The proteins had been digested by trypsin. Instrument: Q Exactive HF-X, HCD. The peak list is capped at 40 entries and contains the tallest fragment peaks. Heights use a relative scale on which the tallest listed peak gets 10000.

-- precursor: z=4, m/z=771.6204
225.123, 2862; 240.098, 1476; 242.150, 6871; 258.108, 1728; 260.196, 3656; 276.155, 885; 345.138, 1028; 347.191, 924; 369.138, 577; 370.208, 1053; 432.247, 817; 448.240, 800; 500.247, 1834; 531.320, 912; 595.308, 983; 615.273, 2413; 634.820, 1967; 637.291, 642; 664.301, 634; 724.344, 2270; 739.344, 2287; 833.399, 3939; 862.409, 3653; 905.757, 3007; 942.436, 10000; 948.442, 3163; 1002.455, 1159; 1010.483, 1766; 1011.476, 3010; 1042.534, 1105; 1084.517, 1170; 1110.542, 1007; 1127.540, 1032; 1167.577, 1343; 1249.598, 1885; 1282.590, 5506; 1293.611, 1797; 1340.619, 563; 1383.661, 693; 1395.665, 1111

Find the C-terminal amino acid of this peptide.
The residue is lysine (K).

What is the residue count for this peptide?
Peptide length = 27 residues.

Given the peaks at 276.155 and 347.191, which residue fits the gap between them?
The gap comes to 71.036. The residue that fits is alanine (A), residue mass 71.037.

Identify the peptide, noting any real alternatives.
1) LQQESPFSFHGNKAEDTSEKVEFTAEK	99%

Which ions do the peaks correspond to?
225.123 = b2-NH3, 240.098 = int. QE-H2O, 242.150 = b2, 258.108 = int. QE, 276.155 = y2, 345.138 = int. QES, 347.191 = y3, 370.208 = b3, 448.240 = y4, 595.308 = y5, 634.820 = y11^2, 724.344 = y6, 833.399 = y22^3, 862.409 = y23^3, 1002.455 = b18^2, 1010.483 = y18^2, 1127.540 = y20^2, 1167.577 = y10, 1249.598 = y22^2, 1383.661 = y12
Likely co-fragmented peptide: REVDDLGPEVGDIK [z=2] - 260.196 = y2, 432.247 = y4, 500.247 = b4, 615.273 = b5, 1011.476 = b9, 1042.534 = y10, 1110.542 = b10, 1282.590 = b12, 1395.665 = b13